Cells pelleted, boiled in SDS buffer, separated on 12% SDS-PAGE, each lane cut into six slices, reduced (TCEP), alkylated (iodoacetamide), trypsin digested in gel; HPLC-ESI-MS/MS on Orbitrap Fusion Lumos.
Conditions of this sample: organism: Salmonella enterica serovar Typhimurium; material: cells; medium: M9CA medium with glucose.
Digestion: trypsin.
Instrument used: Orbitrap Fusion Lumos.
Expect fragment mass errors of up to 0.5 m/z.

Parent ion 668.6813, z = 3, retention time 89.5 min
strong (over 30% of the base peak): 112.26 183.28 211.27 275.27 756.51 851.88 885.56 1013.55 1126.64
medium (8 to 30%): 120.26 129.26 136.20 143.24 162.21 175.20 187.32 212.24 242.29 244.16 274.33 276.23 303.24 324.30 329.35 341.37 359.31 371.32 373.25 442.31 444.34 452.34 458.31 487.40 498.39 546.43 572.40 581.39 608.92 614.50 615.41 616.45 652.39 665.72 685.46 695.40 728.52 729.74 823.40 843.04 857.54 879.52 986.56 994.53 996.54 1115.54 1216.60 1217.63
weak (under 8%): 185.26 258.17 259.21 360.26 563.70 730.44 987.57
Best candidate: [+26.0157]-YLGGEELTEEEIKQALR, fairly high, 85%
Modified residues: an acetaldehyde adduct on the N-terminus
Explained intensity: 32%
Backbone bonds with an ion: 12 of 16
Explained peaks:
275.27  a2
851.88  y15^2
303.24  b2
175.20  y1
615.41  y5
487.40  y4
608.92  y10^2
665.72  y11^2
162.21  a1
136.20  imm. Y
857.54  y7
341.37  y3-H2O
1216.60  y10
1217.63  y10 isotope
359.31  y3
823.40  b14^2 or y14^2
986.56  y8
1115.54  y9
728.52  y6
546.43  b5
695.40  b12^2